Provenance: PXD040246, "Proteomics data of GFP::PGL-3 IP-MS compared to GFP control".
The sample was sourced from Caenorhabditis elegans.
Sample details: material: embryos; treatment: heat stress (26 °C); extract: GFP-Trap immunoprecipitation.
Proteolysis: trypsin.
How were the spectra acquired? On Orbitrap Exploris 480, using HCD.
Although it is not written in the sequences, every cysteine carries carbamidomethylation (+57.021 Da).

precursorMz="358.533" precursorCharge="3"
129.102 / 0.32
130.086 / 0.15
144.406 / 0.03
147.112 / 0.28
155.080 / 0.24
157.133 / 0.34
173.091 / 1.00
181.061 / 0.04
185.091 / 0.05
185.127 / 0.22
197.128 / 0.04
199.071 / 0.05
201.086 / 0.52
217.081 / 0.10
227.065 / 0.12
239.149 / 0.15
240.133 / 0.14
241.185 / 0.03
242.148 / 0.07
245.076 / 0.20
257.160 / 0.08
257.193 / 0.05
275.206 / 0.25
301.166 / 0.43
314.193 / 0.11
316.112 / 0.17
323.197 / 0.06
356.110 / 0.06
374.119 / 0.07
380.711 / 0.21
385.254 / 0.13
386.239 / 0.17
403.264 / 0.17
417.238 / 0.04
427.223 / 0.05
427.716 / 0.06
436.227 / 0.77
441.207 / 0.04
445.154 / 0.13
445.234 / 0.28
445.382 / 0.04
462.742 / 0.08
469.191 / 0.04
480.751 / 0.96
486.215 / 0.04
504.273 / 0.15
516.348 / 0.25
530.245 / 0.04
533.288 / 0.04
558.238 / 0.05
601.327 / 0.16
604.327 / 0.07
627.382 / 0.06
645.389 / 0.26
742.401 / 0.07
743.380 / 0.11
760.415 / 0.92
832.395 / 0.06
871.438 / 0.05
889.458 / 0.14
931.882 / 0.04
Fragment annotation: {"y1-H2O": 129.102, "y1-NH3": 130.086, "y1": 147.112, "a2": 157.133, "internal-AE-CO": 173.091, "b2": 185.127, "internal-AE": 201.086, "internal-ED-CO": 217.081, "internal-ED-H2O": 227.065, "internal-IQ": 242.148, "internal-ED": 245.076, "internal-QK": 257.160, "y2": 275.206, "y5-H2O^2+": 314.193, "internal-AED": 316.112, "y5^2+": 323.197, "internal-EDE-H2O": 356.110, "internal-EDE": 374.119, "y6^2+": 380.711, "y3-H2O": 385.254, "y3-NH3": 386.239, "y3": 403.264, "y7-H2O^2+": 436.227, "internal-AEDE": 445.154, "y7^2+": 445.234, "y8^2+": 480.751, "internal-DEIQ": 486.215, "y4": 516.348, "a5": 530.245, "b5": 558.238, "y5-H2O": 627.382, "y5": 645.389, "y6-H2O": 742.401, "y6": 760.415, "y7-H2O": 871.438, "y7": 889.458}
Interpretation: IAEDEIQKK - 99%
PTMs: none
Elemental formula: C46H80N12O17
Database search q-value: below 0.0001
Source protein: Splicing factor Cactin (cacn-1, G5EG14)
Neutral mass: 1072.577 Da
Residues whose order the peaks leave open: none